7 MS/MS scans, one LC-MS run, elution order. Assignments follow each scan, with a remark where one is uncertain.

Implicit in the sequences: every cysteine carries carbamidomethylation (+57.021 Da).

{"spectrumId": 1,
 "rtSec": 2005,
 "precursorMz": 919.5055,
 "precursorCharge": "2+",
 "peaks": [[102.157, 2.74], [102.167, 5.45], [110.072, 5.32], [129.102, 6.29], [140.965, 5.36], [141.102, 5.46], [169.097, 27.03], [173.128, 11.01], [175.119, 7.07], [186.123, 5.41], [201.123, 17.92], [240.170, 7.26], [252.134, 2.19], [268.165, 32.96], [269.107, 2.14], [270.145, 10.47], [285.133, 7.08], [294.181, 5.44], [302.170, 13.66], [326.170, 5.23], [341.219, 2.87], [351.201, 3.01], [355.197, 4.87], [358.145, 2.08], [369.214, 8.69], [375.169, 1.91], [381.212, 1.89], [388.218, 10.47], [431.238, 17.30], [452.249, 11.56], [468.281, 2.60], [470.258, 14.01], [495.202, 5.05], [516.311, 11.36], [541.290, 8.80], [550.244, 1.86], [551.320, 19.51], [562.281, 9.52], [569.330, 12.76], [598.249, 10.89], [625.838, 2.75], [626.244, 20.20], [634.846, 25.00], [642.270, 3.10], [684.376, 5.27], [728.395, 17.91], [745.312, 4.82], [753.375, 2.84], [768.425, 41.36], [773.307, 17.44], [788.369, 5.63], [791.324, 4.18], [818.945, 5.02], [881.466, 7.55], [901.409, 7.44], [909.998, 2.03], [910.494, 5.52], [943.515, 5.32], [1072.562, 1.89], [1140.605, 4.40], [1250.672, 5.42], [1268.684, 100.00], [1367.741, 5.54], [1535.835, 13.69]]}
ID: no confident match

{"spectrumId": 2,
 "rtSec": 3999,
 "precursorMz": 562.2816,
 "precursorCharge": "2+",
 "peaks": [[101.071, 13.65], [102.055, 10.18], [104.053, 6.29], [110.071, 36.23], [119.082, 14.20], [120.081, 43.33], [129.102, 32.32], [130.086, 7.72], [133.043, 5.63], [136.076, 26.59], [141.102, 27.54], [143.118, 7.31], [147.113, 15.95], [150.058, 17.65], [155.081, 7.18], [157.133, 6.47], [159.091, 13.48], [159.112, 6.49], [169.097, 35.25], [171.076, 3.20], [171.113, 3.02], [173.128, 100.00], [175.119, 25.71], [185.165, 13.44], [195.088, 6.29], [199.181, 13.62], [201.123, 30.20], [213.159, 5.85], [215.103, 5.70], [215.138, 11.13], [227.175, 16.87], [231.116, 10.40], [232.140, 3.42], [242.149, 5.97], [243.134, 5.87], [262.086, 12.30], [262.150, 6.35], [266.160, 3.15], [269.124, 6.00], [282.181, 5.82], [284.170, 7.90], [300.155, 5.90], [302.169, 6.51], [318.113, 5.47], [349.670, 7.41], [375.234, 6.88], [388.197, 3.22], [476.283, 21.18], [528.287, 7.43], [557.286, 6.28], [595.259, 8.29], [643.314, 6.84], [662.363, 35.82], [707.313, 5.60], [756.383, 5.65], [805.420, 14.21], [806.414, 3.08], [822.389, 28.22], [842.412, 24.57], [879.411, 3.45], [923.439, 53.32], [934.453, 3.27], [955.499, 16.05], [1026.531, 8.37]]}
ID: SITCWTLSR
Estimated confidence: 98%
Next best: none
Source protein: Transportin-1 (TNPO1, Q92973)
Matched peaks: 133.04 is immonium C(cam) | 159.09 is immonium W | 173.13 is a2 | 175.12 is y1 | 201.12 is b2 | 262.15 is y2 | 302.17 is b3 | 375.23 is y3 | 476.28 is y4 | 662.36 is y5 | 822.39 is y6 | 923.44 is y7

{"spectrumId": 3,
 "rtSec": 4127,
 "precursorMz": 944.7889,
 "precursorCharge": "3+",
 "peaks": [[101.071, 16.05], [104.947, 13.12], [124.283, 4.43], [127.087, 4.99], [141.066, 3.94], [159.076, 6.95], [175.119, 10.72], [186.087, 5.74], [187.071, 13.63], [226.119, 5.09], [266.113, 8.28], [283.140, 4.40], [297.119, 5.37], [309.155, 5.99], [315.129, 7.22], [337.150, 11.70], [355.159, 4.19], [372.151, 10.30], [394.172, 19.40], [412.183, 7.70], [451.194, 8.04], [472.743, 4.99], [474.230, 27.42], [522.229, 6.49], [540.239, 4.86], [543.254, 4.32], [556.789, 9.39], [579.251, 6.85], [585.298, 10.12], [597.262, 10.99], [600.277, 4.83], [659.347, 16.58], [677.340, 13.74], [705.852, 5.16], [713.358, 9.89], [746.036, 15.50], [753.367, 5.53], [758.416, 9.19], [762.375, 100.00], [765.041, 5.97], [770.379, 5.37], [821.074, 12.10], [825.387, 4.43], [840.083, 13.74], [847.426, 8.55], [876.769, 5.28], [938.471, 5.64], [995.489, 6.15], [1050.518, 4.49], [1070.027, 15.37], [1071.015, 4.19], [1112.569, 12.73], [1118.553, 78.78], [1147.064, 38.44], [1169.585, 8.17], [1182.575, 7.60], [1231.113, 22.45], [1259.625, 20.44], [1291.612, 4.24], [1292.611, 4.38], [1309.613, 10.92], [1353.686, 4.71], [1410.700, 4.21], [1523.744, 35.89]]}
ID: no confident match

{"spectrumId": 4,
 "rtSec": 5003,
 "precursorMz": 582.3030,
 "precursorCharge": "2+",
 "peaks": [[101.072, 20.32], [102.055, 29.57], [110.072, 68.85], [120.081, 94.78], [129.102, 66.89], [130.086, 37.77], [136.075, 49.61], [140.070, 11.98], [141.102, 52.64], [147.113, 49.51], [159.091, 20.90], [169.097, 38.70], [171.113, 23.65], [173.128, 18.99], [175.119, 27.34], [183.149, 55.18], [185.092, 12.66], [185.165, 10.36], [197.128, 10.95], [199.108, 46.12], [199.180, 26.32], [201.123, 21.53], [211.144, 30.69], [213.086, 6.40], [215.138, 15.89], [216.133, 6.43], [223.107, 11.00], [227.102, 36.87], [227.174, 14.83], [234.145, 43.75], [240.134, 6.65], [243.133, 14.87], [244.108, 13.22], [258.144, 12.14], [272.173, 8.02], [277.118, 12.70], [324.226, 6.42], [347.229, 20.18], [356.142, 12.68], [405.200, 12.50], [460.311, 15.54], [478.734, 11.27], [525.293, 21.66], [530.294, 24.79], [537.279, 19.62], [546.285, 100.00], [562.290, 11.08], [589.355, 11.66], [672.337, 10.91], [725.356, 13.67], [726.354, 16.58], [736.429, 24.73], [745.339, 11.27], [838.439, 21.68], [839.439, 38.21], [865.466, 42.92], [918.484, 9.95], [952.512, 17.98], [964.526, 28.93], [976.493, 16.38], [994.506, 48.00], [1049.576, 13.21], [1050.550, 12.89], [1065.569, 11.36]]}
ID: no peptide assigned

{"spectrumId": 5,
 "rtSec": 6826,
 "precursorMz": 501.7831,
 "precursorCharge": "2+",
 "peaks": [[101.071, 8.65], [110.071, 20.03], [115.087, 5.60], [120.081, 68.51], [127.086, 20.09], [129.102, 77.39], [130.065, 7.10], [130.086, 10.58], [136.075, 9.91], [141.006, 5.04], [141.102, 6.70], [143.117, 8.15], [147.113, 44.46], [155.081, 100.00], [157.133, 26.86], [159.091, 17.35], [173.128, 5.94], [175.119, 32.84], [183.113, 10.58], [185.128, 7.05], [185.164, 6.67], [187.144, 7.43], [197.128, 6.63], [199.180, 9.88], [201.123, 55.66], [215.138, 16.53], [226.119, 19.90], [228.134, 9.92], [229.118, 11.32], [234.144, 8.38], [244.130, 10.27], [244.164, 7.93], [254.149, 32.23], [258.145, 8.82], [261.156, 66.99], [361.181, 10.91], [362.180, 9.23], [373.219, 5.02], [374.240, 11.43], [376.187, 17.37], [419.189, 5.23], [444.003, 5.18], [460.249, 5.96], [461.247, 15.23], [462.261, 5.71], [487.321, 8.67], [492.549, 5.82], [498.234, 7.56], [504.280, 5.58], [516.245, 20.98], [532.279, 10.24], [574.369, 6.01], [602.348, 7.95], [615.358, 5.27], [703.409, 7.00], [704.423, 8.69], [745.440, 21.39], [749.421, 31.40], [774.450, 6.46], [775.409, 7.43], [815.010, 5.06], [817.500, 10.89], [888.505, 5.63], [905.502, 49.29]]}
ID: none found

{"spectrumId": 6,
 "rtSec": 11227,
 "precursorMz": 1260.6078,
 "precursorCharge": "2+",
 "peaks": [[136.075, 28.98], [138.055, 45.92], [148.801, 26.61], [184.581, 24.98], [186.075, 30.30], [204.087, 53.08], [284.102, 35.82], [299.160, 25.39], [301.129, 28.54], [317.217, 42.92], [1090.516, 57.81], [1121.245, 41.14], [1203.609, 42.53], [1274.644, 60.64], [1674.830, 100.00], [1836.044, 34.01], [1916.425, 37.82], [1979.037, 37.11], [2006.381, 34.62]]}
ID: no reliable match

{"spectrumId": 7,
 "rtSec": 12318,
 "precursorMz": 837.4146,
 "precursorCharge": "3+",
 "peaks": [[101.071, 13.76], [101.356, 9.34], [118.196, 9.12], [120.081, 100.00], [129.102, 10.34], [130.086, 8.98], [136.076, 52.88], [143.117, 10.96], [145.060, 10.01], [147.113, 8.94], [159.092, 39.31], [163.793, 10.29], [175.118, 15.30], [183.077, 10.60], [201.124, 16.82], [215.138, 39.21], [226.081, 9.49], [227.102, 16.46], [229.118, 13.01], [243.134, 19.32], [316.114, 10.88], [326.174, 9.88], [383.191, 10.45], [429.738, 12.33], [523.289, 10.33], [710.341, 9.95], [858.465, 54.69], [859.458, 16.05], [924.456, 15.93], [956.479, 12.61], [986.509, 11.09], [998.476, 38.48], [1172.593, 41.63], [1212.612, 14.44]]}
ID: no confident match

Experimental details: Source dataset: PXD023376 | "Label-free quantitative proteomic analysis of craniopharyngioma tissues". The sample was sourced from Homo sapiens. Sample details: material: tumor tissue; clinical group: adamantinomatous craniopharyngioma. The proteins had been digested by trypsin. Tandem mass spectra were obtained on Q Exactive Plus by means of HCD fragmentation.